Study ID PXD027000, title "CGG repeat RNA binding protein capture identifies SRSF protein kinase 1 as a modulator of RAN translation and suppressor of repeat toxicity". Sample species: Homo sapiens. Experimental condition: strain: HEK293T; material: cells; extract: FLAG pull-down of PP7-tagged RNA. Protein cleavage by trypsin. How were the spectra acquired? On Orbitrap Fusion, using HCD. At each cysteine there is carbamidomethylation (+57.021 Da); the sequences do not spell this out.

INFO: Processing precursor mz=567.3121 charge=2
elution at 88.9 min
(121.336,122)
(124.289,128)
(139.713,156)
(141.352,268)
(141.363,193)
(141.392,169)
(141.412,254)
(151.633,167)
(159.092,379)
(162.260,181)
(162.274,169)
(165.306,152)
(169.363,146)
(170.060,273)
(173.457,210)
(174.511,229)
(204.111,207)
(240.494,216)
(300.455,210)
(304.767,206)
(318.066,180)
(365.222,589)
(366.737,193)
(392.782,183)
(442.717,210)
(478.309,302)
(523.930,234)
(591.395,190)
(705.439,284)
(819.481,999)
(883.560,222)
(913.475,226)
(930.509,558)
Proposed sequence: WQNNLLPSR[Label:13C(6)], probability 99%
Mods: a heavy SILAC label on R9; Chemical formula: C44[13C]6H78N16O14; Monoisotopic mass: 1132.6085 Da; Explained intensity: 39%; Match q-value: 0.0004; Source protein: Small ribosomal subunit protein uS8 (RPS15A, P62244); Stretches of unproven order: W1-Q2, P7-R9
Ion assignments: imm(W) at 159.092, y3 at 365.222, y4 at 478.309, y5 at 591.395, y6 at 705.439, y7 at 819.481, y8-17 at 930.509